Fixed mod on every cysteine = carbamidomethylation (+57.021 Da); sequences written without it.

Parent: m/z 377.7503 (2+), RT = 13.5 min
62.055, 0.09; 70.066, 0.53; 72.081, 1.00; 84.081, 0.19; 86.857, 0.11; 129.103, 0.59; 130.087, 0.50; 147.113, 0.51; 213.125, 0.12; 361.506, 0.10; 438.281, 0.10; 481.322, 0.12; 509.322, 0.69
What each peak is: 147.11 y1 +K, 438.28 b4, 509.32 b5 +A, 129.10 y1-18, 130.09 y1-17, 481.32 a5, 70.07 Imm-P, 72.08 Imm-V, 84.08 Imm-K-17
Proposed peptide: RAPLAVK
Reliability: secure
Runners-up: n/a
PTMs: none | Chemical formula: C34H63N11O8 | Theoretical neutral mass: 753.4861 Da | Mass error: -0.1 ppm | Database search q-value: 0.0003 | Neutral mass: 753.486 Da | Order not fixed by the main ion series: R1-L4

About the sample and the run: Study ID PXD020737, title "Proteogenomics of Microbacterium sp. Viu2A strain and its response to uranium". Taxon: Microbacterium sp. Sample conditions: strain: Viu2A. The proteins underwent trypsin digestion. Mass spectrometer used: Q Exactive HF.